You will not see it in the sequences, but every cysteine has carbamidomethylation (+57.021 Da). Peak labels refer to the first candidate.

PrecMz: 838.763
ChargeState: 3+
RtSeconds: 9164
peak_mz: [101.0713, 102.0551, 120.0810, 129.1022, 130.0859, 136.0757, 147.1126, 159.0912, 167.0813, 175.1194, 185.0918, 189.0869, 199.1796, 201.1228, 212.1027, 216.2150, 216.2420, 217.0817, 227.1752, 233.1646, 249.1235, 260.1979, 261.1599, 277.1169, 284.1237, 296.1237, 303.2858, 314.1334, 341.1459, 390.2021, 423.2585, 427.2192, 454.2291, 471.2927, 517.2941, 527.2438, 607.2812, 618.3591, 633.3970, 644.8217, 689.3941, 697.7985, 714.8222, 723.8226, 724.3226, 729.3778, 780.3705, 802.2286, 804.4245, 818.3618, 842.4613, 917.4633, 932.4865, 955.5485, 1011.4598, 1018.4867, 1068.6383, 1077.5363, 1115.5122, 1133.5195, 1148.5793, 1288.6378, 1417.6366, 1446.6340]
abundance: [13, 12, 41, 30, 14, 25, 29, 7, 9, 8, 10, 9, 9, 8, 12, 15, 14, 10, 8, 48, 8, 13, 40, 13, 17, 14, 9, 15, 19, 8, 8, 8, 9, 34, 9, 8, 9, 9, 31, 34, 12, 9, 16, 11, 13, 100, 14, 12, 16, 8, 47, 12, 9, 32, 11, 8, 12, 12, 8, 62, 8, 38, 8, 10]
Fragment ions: y1 147.1126, y4 517.2941, y6 729.3778, y7 842.4613, y8 955.5485, y9 1068.6383, b2 217.0817, b5 607.2812, b9 1018.4867, b10 1133.5195, b13 1446.6340, b13(2+) 723.8226, b14(2+) 780.3705, y1-H2O 129.1022, y1-NH3 130.0859, b10-H2O 1115.5122, b13-H2O(2+) 714.8222, a2 189.0869, internal PSE-H2O 296.1237, internal PSE 314.1334, internal PDQ 341.1459, internal PSEL 427.2192, internal LPDQ 454.2291, internal PNLSD 527.2438, immonium Q 101.0713, immonium E 102.0551, immonium F 120.0810, b13(2+) isotope 724.3226
First choice: SESFRPNLSDPSELLLPDQIEK [90%]
Mods: none; Chemical formula: C110H176N28O39; Monoisotopic mass: 2513.2649 Da; Intensity explained: 51%; Bond coverage: 10 of 21; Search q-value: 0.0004; Protein: Oxidation resistance protein 1 (OXR1, Q8N573); Organism: Homo sapiens; Specificity: one end was not made by the enzyme

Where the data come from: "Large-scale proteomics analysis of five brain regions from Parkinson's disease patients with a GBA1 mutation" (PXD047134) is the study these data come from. The specimen is from Homo sapiens. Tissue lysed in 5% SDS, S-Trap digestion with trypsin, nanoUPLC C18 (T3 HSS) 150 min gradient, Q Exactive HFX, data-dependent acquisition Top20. Conditions of this sample: material: brain tissue; clinical group: idiopathic Parkinson's disease. The protease here was trypsin. Frag. method: HCD.